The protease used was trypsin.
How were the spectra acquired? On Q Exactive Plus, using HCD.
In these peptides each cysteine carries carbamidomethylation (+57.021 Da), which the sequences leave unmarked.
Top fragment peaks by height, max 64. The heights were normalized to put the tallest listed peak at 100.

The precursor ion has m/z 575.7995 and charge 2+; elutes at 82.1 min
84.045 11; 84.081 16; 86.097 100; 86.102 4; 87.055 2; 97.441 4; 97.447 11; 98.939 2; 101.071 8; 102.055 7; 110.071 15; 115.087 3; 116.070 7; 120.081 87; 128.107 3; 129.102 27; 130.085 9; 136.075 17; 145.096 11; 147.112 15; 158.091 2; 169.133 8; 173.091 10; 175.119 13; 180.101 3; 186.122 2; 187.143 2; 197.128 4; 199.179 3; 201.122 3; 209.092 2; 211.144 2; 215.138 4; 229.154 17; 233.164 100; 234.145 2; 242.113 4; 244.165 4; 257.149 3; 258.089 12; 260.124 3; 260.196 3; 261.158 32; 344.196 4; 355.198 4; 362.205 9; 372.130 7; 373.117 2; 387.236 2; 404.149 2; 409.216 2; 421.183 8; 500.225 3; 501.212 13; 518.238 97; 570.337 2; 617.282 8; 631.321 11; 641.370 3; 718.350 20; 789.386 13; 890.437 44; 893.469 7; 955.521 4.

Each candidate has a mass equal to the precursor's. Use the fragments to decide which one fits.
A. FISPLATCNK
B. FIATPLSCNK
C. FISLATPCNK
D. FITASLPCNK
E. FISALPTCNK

(D)
Matches (b and y ions) = 4 for A, 5 for B, 5 for C, 9 for D and 4 for E.

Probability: 99%
Peak assignments:
147.112 → y1
421.183 → y3
518.238 → y4
631.321 → y5
718.350 → y6
789.386 → y7
261.158 → b2
362.205 → b3
890.437 → b8
129.102 → y1-H2O
130.085 → y1-NH3
500.225 → y4-H2O
501.212 → y4-NH3
344.196 → b3-H2O
233.164 → a2
145.096 → internal TA-CO
173.091 → internal TA
187.143 → internal IT-CO
197.128 → internal IT-H2O
201.122 → internal SL
211.144 → internal LP
215.138 → internal IT
242.113 → internal TAS-H2O
258.089 → internal PC
260.124 → internal TAS
372.130 → internal PCN
84.081 → imm. K-NH3
86.097 → imm. L/I
87.055 → imm. N
120.081 → imm. F